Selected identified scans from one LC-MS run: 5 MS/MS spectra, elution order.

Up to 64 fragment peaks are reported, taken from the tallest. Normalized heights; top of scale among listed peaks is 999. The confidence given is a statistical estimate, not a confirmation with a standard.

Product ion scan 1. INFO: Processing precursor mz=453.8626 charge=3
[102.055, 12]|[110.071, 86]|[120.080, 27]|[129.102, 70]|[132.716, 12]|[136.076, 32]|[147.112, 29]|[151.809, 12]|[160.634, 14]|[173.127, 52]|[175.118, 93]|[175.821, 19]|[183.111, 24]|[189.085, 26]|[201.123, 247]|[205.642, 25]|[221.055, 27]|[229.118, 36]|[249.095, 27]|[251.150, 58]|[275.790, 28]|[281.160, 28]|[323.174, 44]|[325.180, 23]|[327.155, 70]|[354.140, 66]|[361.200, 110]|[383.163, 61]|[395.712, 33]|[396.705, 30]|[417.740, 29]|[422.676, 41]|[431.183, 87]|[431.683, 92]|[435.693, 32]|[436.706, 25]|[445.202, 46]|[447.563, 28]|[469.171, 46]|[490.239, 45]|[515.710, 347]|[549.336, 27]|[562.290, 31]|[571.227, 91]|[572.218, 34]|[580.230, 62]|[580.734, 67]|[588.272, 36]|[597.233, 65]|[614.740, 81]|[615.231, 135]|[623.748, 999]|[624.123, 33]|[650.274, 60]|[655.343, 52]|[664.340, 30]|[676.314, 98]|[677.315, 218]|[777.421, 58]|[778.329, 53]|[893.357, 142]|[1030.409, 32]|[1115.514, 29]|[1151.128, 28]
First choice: ISEHDQC[Carbamidomethyl]EWR 99%
Precursor error: -1.0 ppm; Share of listed intensity explained: 60%; Bonds covered: 9 of 9
Identified fragments: 102.055 (E immonium); 110.071 (H immonium); 173.127 (a_2); 175.118 (y_1); 183.111 (b_2-H2O); 201.123 (b_2); 354.140 (int(SEH)); 361.200 (y_2); 490.239 (y_3); 515.710 (y_7^2+); 571.227 (y_8-H2O^2+); 580.230 (y_8^2+); 580.734 (y_8^2+ M+1); 614.740 (y_9-H2O^2+); 615.231 (y_9-NH3^2+); 623.748 (y_9^2+); 650.274 (y_4); 778.329 (y_5); 893.357 (y_6); 1030.409 (y_7)

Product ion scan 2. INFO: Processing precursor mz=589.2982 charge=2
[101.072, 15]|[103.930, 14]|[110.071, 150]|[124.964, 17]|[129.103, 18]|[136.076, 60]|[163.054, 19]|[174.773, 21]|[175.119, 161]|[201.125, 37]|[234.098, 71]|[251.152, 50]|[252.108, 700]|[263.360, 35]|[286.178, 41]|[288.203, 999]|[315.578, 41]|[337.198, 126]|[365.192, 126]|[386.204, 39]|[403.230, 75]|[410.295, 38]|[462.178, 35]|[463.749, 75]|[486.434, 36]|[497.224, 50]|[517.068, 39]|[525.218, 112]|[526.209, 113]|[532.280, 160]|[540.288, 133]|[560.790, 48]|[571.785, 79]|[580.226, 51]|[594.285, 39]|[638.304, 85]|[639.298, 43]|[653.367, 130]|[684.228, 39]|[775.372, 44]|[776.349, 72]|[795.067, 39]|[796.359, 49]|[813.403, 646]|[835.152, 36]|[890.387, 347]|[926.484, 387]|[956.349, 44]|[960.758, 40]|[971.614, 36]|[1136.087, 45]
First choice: GGHIC[Carbamidomethyl]LHDIR 99%
Precursor error: -0.3 ppm; Share of listed intensity explained: 82%; Bonds covered: 9 of 9
Identified fragments: 110.071 (H immonium); 175.119 (y_1); 234.098 (b_3-H2O); 251.152 (int(HI)); 252.108 (b_3); 288.203 (y_2); 337.198 (a_4); 365.192 (b_4); 386.204 (y_3-NH3); 403.230 (y_3); 463.749 (y_7^2+); 497.224 (a_5); 525.218 (b_5); 526.209 (int(C[Carbamidomethyl]LHD)); 532.280 (y_8^2+); 540.288 (y_4); 560.790 (y_9^2+); 638.304 (b_6); 653.367 (y_5); 775.372 (b_7); 813.403 (y_6); 890.387 (b_8); 926.484 (y_7)

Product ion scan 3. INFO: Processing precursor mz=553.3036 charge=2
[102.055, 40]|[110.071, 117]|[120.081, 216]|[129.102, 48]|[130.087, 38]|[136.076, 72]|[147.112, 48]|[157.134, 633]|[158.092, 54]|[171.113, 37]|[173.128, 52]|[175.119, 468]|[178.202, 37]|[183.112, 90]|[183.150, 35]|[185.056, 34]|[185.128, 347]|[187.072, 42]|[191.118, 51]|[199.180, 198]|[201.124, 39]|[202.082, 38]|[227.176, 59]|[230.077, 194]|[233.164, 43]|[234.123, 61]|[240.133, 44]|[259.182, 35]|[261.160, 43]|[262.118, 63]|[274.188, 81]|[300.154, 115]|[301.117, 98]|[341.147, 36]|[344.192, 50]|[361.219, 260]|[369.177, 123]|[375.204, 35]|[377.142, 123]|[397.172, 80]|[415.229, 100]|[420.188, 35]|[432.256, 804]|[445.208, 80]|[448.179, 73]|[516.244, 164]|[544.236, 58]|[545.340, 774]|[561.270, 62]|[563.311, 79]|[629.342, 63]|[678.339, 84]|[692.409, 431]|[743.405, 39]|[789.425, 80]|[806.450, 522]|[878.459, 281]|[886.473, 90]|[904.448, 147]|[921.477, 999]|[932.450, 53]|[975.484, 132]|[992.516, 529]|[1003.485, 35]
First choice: LADNFIASVR 99%
Precursor error: -0.1 ppm; Share of listed intensity explained: 77%; Bonds covered: 9 of 9
Identified fragments: 120.081 (F immonium); 157.134 (a_2); 158.092 (y_1-NH3); 175.119 (y_1); 185.128 (b_2); 187.072 (int(AD)); 202.082 (int(DN-CO)); 230.077 (int(DN)); 233.164 (int(FI-CO)); 234.123 (int(NF-CO)); 261.160 (int(FI)); 262.118 (int(NF)); 274.188 (y_2); 300.154 (b_3); 344.192 (y_3-NH3); 361.219 (y_3); 375.204 (int(NFI)); 377.142 (int(DNF)); 397.172 (b_4-NH3); 415.229 (y_4-NH3); 432.256 (y_4); 448.179 (int(ADNF)); 544.236 (b_5-NH3); 545.340 (y_5); 561.270 (b_5); 692.409 (y_6); 789.425 (y_7-NH3); 806.450 (y_7); 904.448 (y_8-NH3); 921.477 (y_8); 975.484 (y_9-NH3); 992.516 (y_9)

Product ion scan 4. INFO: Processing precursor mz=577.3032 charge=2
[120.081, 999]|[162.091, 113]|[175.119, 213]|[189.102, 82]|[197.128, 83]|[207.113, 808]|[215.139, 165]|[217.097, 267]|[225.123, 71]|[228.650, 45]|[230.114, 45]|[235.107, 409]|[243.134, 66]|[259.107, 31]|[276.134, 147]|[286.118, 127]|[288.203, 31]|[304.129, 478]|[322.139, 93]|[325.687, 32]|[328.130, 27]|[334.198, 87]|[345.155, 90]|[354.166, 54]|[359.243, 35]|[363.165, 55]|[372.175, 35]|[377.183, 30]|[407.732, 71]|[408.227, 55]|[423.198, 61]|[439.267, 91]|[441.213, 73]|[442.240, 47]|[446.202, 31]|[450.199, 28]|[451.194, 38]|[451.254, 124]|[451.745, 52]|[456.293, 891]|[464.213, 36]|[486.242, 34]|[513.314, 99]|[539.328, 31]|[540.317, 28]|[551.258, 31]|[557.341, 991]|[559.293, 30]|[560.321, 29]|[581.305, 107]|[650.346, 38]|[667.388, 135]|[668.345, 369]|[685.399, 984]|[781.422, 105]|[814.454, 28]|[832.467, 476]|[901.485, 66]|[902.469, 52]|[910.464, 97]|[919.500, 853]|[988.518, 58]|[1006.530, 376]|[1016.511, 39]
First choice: FSSFQTPALR 99%
Precursor error: -0.8 ppm; Share of listed intensity explained: 80%; Bonds covered: 9 of 9
Identified fragments: 120.081 (F immonium); 175.119 (y_1); 207.113 (a_2); 217.097 (b_2-H2O); 230.114 (int(QT)); 235.107 (b_2); 276.134 (int(FQ)); 288.203 (y_2); 304.129 (b_3-H2O); 322.139 (b_3); 334.198 (y_6-H2O^2+); 345.155 (int(SFQ-H2O)); 359.243 (y_3); 363.165 (int(SFQ)); 377.183 (int(FQT)); 407.732 (y_7-H2O^2+); 408.227 (y_7-NH3^2+); 439.267 (y_4-NH3); 450.199 (int(SSFQ)); 451.194 (b_4-H2O); 451.745 (y_8-NH3^2+); 456.293 (y_4); 464.213 (int(SFQT)); 539.328 (y_5-H2O); 540.317 (y_5-NH3); 557.341 (y_5); 667.388 (y_6-H2O); 685.399 (y_6); 814.454 (y_7-H2O); 832.467 (y_7); 901.485 (y_8-H2O); 902.469 (y_8-NH3); 919.500 (y_8); 988.518 (y_9-H2O); 1006.530 (y_9)

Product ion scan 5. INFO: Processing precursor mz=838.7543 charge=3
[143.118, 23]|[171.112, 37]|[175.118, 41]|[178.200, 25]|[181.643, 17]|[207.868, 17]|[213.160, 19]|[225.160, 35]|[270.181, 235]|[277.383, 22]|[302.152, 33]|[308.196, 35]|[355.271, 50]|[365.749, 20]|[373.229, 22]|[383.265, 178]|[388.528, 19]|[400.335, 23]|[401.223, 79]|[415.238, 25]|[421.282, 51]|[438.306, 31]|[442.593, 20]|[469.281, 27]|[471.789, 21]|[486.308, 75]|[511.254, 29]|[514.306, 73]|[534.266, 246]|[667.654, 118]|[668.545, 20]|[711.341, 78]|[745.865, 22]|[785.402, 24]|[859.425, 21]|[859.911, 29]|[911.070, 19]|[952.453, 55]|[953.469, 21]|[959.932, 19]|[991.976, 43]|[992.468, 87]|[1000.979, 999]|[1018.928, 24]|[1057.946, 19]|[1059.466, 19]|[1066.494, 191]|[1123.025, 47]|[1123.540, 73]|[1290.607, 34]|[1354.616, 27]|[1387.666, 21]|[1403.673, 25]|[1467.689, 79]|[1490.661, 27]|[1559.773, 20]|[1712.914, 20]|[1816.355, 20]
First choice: GLVLMPGENISLTC[Carbamidomethyl]SSAHIPFDR 99%
Precursor error: +0.2 ppm; Share of listed intensity explained: 68%; Bonds covered: 11 of 22
Identified fragments: 143.118 (a_2); 171.112 (b_2); 175.118 (y_1); 213.160 (int(LV)); 270.181 (b_3); 355.271 (a_4); 383.265 (b_4); 486.308 (a_5); 511.254 (int(PGENI)); 514.306 (b_5); 534.266 (y_4); 745.865 (y_13^2+); 859.425 (y_15^2+); 952.453 (y_17^2+); 991.976 (y_18-H2O^2+); 992.468 (y_18-NH3^2+); 1000.979 (y_18^2+); 1066.494 (y_19^2+); 1123.025 (y_20^2+); 1290.607 (y_11); 1403.673 (y_12)

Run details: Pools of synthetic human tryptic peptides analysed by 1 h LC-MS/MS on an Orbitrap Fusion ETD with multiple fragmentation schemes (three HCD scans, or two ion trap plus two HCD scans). Sample details: run type: standard. Tandem mass spectra were obtained by HCD. Material: synthetic peptides.